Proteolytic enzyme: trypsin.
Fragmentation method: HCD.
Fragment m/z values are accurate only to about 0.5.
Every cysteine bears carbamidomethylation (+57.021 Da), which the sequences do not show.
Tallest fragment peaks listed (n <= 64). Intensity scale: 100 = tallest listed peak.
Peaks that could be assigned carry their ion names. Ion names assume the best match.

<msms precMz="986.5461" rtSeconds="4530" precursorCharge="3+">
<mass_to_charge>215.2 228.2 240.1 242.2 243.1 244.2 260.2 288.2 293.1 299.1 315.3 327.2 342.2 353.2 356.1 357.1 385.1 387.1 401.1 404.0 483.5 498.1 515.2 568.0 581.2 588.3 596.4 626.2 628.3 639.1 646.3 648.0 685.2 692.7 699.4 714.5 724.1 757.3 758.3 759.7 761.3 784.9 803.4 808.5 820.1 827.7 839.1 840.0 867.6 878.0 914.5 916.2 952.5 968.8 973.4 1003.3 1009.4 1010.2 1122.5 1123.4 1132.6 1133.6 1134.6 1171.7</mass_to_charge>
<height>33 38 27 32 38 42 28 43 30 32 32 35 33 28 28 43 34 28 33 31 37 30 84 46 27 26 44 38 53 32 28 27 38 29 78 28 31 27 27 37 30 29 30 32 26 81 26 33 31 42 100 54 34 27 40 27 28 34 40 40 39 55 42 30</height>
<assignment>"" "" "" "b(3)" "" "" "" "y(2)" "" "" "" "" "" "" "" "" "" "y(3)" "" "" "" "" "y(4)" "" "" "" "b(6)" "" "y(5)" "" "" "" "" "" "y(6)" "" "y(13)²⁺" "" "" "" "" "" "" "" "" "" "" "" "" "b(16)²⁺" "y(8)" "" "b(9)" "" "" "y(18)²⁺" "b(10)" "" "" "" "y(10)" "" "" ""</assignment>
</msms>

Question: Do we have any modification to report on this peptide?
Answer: None.

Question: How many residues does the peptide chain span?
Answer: Number of residues: 27.

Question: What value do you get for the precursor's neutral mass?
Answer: With 1.00728 as the proton mass, (m/z − 1.00728) × 3 = 2956.616 Da.

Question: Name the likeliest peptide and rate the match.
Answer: LAGLQLQDIGLFELNEAFASQAIQVIR (confidence 99%)